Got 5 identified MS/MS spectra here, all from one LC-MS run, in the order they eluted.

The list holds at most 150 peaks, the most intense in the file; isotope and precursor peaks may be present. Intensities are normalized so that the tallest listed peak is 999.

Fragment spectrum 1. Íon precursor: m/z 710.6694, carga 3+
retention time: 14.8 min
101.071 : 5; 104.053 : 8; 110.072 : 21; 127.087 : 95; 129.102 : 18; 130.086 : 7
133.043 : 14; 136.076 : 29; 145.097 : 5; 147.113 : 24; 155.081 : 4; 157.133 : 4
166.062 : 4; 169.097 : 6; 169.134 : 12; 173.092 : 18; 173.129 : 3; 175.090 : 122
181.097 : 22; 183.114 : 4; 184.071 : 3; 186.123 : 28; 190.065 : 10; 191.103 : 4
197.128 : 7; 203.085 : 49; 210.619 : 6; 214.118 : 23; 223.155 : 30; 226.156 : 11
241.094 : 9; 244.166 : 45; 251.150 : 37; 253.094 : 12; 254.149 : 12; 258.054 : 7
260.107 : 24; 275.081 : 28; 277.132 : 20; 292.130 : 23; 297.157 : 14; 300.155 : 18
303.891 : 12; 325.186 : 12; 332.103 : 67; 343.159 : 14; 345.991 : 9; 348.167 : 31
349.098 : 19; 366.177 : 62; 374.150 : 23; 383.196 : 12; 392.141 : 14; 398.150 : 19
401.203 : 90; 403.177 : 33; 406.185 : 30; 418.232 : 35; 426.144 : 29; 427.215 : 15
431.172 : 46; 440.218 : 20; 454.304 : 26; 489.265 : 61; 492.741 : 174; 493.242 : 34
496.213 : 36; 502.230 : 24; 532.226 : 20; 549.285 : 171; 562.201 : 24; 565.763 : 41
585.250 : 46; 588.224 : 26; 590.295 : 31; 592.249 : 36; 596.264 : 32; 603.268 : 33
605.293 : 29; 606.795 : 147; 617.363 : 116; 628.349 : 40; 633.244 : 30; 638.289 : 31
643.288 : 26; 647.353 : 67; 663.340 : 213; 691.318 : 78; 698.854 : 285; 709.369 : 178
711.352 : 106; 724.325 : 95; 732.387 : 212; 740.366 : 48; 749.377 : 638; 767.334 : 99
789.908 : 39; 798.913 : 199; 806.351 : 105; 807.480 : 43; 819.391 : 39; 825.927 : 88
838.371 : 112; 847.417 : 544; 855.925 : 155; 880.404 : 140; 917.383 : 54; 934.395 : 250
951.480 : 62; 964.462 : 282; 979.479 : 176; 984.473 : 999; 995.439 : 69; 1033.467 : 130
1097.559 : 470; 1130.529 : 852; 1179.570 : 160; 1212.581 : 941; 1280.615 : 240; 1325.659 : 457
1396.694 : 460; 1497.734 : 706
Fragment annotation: y1 = 147.113, y4 = 418.232, y5 = 489.265, y6 = 617.363, y7 = 732.387, y8 = 847.417, y9 = 984.473, y9 2+ = 492.741, y10 = 1097.559, y10 2+ = 549.285, y11 = 1212.581, y11 2+ = 606.795, y12 = 1325.659, y12 2+ = 663.340, y13 = 1396.694, y13 2+ = 698.854, y14 = 1497.734, y14 2+ = 749.377, y15 2+ = 798.913, y16 2+ = 855.925, y18 2+ = 964.462, b2 = 203.085, b3 = 260.107, b6 = 633.244, y1-H2O = 129.102, y1-NH3 = 130.086, y4-NH3 = 401.203, y14-H2O 2+ = 740.366, y15-H2O 2+ = 789.908, a2 = 175.090, int. TA-CO = 145.097, int. TA-H2O = 155.081, int. TA = 173.092, int. NV-CO = 186.123, int. NV = 214.118, int. IH-CO = 223.155, int. IH = 251.150, int. HD = 253.094, int. C(+57.02)N = 275.081, int. AID = 300.155, int. GC(+57.02)N = 332.103, int. AAEA = 343.159, int. MGC(+57.02) = 349.098, int. DIH = 366.177, int. C(+57.02)NV = 374.150, int. GC(+57.02)NV = 431.172, int. HDDK = 496.213, immonium M = 104.053, immonium H = 110.072, immonium C(cam) = 133.043, y9 2+ isotope = 493.242
Proposed peptide: AMGC(+57.02)NVTAIDIHDDKAAEAK, 99%
Precursor mass error: -0.8 ppm
Protein match: Alcohol dehydrogenase-like C-terminal domain-containing protein (PPAR00522_LOCUS15429, A0A7S0V6N0)
Likely interfering peptide: YQPVQDVADAC(+57.02)R, 2+, precursor 711.33. Ions: b2 = 292.130, y3 = 406.185, y5 = 592.249, y6 = 691.318, y9 = 1033.467, y10 = 1130.529

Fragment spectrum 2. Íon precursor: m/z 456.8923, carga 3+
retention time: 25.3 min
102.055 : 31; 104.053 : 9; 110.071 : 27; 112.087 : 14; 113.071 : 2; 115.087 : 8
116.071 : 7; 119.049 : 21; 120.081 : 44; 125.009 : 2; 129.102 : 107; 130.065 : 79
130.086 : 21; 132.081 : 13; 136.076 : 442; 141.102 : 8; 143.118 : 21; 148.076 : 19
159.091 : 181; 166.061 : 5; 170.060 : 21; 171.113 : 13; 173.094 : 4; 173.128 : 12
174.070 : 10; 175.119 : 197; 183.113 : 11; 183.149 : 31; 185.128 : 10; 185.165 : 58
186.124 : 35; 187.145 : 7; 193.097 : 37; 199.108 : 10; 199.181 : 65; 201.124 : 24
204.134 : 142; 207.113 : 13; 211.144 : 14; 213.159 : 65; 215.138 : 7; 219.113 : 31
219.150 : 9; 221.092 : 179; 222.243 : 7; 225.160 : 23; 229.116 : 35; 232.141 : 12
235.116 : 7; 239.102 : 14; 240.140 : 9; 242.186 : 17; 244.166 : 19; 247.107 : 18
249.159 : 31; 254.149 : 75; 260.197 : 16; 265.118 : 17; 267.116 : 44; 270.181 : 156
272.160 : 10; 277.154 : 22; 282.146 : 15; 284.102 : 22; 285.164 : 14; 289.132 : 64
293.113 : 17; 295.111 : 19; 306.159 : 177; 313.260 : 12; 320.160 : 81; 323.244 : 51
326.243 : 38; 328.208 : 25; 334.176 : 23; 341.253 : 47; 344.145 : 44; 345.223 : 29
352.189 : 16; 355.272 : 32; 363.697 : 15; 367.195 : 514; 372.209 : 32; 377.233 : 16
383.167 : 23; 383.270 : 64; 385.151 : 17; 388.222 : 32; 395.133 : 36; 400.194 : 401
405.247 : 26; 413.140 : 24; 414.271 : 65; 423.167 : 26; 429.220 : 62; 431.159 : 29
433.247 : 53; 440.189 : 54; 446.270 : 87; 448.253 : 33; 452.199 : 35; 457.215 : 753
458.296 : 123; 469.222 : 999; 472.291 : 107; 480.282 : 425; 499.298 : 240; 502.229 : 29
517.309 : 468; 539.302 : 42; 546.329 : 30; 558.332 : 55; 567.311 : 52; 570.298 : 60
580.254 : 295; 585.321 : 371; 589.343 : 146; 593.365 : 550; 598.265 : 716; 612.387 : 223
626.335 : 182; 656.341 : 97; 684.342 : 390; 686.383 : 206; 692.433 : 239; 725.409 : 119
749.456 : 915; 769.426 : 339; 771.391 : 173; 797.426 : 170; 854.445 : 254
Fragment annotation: y1 = 175.119, y2 = 306.159, y3 = 469.222, y3 2+ = 235.116, y4 = 598.265, b2 = 242.186, b3 = 341.253, b5 = 585.321, y2-NH3 = 289.132, y3-NH3 = 452.199, y4-H2O = 580.254, b2-NH3 = 225.160, b3-H2O = 323.244, b5-H2O = 567.311, a3 = 313.260, int. VED = 344.145, immonium E = 102.055, immonium M = 104.053, immonium R-NH3 = 112.087, immonium Y = 136.076, immonium W = 159.091
Proposed peptide: KLVEDWEYMR, 99%
Precursor mass error: +0.5 ppm
Protein match: V-type proton ATPase subunit (PPAR00522_LOCUS22465, A0A7S0VQI3)
Likely interfering peptide: YGVLLYGK, 2+, precursor 456.76. Ions: y2 = 204.134, b2 = 221.092, b3 = 320.160, y3 = 367.195, y4 = 480.282, b5 = 546.329, y5 = 593.365, y6 = 692.433, y7 = 749.456

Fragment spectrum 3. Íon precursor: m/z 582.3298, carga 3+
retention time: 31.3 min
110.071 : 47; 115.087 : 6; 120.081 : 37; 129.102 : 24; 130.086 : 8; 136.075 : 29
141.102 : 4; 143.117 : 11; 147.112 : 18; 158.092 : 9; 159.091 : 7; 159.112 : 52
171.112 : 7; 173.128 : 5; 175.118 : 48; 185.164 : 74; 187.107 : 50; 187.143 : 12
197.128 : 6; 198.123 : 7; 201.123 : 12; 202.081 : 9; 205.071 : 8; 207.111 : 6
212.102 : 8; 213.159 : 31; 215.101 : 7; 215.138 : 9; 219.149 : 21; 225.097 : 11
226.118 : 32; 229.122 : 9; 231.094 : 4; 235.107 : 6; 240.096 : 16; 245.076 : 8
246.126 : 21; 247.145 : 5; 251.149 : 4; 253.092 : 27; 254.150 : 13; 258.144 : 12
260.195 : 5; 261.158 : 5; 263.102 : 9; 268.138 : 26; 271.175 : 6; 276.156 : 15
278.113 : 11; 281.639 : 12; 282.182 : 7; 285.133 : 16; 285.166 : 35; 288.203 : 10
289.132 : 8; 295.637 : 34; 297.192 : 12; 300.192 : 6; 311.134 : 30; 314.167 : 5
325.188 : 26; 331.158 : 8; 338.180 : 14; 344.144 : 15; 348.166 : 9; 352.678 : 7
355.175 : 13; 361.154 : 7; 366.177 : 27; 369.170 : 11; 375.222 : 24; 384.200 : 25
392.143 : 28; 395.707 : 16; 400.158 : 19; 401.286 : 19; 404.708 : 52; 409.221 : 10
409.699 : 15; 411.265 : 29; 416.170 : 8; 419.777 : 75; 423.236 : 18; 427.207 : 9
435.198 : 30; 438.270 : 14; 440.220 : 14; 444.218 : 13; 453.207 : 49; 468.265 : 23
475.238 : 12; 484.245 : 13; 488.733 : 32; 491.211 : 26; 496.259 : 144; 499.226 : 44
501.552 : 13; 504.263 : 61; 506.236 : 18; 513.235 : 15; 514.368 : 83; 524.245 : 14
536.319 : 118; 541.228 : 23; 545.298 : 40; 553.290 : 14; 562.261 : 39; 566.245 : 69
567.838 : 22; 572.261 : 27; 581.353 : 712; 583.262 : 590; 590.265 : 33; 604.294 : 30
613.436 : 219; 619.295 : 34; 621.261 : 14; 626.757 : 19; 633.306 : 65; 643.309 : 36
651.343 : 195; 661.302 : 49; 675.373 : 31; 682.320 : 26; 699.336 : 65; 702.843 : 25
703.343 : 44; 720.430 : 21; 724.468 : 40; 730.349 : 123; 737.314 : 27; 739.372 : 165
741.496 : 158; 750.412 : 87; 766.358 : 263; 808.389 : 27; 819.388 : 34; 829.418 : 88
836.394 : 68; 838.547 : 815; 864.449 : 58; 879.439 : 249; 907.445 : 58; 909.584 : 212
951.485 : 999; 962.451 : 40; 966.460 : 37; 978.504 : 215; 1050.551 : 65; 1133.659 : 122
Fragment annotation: y1 = 175.118, y2 = 288.203, y3 = 401.286, y4 = 514.368, y5 = 613.436, y6 = 741.496, y7 = 838.547, y7 2+ = 419.777, y8 = 909.584, b2 = 247.145, b3 = 384.200, b4 = 499.226, b6 = 699.336, b7 = 836.394, b8 = 907.445, y1-NH3 = 158.092, y2-NH3 = 271.175, y6-NH3 = 724.468, y7-NH3 2+ = 411.265, b7-H2O 2+ = 409.699, a2 = 219.149, a8 = 879.439, int. ISH = 338.180, int. HDI = 366.177, int. FHD = 400.158, int. PQVL = 438.270, int. HDIS = 453.207, immonium H = 110.071, immonium F = 120.081
Proposed peptide: VFHDISHAPQVLLLR, 99%
Precursor mass error: -6.2 ppm

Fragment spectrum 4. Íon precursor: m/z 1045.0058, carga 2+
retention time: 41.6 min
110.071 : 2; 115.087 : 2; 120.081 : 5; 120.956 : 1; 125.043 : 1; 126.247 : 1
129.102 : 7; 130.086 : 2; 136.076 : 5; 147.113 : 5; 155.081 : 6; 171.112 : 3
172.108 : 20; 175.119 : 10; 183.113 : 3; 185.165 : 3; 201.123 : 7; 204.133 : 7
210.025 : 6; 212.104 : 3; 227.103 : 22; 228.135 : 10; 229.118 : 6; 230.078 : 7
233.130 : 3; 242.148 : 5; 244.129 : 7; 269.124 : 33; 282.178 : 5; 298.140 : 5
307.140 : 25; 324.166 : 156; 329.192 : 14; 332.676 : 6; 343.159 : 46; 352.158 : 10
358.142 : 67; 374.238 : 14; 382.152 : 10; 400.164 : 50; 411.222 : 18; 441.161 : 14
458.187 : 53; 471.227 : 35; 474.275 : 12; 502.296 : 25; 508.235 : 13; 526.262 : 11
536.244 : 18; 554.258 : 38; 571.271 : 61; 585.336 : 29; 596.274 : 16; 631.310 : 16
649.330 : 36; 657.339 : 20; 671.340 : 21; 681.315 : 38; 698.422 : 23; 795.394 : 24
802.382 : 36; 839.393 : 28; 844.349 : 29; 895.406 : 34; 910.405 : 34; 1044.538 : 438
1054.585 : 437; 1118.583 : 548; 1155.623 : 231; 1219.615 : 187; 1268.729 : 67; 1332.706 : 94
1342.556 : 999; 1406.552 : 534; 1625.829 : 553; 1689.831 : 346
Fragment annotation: y1 = 147.113, y2 = 204.133, y4 = 374.238, y6 = 502.296, y7 = 649.330, y12 = 1118.583, y14 = 1332.706, y17 = 1689.831, b3 = 212.104, b4 = 269.124, b5 = 400.164, y1-H2O = 129.102, y1-NH3 = 130.086, y7-CH4SO = 585.336, y12-CH4SO = 1054.585, y13-CH4SO = 1155.623, b5-H2O = 382.152, int. GLG = 228.135, int. AGL = 242.148, int. MPE = 358.142, int. PEML = 471.227
Proposed peptide: GGPGMPEMLTPTSAIM(+15.99)GAGLGK, 90%
Precursor mass error: -4.0 ppm
Protein match: dihydroxy-acid dehydratase (PPAR00522_LOCUS10829, A0A7S0YG48)

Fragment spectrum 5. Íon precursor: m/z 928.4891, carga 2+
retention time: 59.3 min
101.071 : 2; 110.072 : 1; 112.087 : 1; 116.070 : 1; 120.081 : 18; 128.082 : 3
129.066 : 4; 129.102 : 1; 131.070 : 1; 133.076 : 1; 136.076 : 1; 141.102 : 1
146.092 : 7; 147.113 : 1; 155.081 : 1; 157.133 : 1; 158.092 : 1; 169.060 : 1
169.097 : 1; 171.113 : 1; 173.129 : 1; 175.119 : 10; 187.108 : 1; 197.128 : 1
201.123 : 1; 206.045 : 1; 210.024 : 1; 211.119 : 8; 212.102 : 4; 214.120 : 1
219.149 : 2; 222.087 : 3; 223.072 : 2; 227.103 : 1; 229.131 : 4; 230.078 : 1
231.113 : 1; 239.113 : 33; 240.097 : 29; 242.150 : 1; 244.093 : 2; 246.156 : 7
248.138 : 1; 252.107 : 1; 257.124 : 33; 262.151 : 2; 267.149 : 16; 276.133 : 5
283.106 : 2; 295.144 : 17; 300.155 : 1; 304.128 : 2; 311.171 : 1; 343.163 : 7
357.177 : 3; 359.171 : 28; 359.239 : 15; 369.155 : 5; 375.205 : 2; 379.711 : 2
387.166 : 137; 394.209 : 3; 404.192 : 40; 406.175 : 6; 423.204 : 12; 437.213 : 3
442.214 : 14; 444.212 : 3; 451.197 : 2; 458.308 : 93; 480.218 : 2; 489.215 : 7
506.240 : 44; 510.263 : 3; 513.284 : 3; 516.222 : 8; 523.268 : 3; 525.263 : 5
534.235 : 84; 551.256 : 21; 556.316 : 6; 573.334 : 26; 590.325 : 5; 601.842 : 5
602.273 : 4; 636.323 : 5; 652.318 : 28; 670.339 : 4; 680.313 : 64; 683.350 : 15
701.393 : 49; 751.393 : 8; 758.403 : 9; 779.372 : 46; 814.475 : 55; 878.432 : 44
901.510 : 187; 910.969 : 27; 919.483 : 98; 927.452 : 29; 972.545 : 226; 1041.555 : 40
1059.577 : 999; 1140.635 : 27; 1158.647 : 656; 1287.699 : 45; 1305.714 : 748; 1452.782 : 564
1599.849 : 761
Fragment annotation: y1 = 175.119, y2 = 246.156, y3 = 359.239, y4 = 458.308, y5 = 573.334, y6 = 701.393, y7 = 814.475, y8 = 901.510, y9 = 972.545, y10 = 1059.577, y11 = 1158.647, y12 = 1305.714, y13 = 1452.782, y14 = 1599.849, b2 = 257.124, b3 = 404.192, b4 = 551.256, y1-NH3 = 158.092, y11-H2O = 1140.635, y12-H2O = 1287.699, b2-H2O = 239.113, b2-NH3 = 240.097, b3-NH3 = 387.166, b4-NH3 = 534.235, b5-H2O = 680.313, a1 = 101.071, a2 = 229.131, a4 = 523.268, precursor-H2O 2+ = 919.483, int. VS-H2O = 169.097, int. SI-CO = 173.129, int. VS = 187.108, int. SI = 201.123, int. IQ = 242.150, int. QD = 244.093, int. QF-CO = 248.138, int. FF-CO = 267.149, int. QF = 276.133, int. FF = 295.144, int. QDV = 343.163, int. IQD = 357.177, int. FFV = 394.209, int. QFF = 423.204, int. FFF = 442.214, immonium R-NH3 = 112.087, immonium F = 120.081
Proposed peptide: QQFFFVSASIQDVLAR, 99%
Precursor mass error: +0.4 ppm
Protein match: Alpha-1,4 glucan phosphorylase (PPAR00522_LOCUS10682, A0A7S0V133)

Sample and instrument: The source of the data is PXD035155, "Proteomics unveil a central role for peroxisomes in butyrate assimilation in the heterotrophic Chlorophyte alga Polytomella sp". The sample material stems from Polytomella sp. SAG 198.80. The study asks which metabolic pathways let the non-photosynthetic green alga Polytomella sp. assimilate butyrate, a volatile fatty acid found in dark fermentation effluents. Cells were grown on acetate or butyrate at 1 gC/L, sampled in exponential phase and compared by label-free quantitative proteomics, with three biological replicates per carbon source. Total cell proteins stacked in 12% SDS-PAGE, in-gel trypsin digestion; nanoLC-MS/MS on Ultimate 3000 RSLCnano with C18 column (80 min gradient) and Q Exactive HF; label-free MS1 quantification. The sample: strain: SAG 198.80; material: cells; medium: HBP medium with butyrate (1 gC/L); time: exponential growth phase. Protein cleavage by trypsin. Which instrument? Q Exactive HF.